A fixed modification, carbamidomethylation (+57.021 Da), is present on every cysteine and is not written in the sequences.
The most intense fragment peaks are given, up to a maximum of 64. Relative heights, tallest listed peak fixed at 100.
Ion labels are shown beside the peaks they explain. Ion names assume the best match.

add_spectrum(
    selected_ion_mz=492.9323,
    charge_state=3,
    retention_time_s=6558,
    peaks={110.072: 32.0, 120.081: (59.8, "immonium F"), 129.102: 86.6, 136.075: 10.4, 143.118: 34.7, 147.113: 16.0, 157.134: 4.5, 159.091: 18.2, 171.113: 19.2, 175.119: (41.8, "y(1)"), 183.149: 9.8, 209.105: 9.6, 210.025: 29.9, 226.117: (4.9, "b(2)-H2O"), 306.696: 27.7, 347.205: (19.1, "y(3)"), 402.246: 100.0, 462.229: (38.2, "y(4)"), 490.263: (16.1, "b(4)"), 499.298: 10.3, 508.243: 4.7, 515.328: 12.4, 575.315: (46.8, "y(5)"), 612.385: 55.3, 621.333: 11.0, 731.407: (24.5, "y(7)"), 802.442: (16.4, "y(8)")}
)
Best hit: DKVFGQAGVLDTAR
Match confidence: high
Modifications: none
Mass error: +1.2 ppm
Cleavages seen: 7 of 13
From protein: Probable malate dehydrogenase (mdh, Q88Q44)

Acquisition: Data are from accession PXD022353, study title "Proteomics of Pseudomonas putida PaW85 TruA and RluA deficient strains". Sample species: Pseudomonas putida KT2440. Conditions of this sample: strain: PaW85 (KT2440 isogenic); material: whole cells; genotype: rluA deletion; medium: M9 glucose + casamino acids; time: mid-log phase. Peptides were produced with trypsin as the protease. The mass spectrometer used for acquisition was LTQ Orbitrap XL.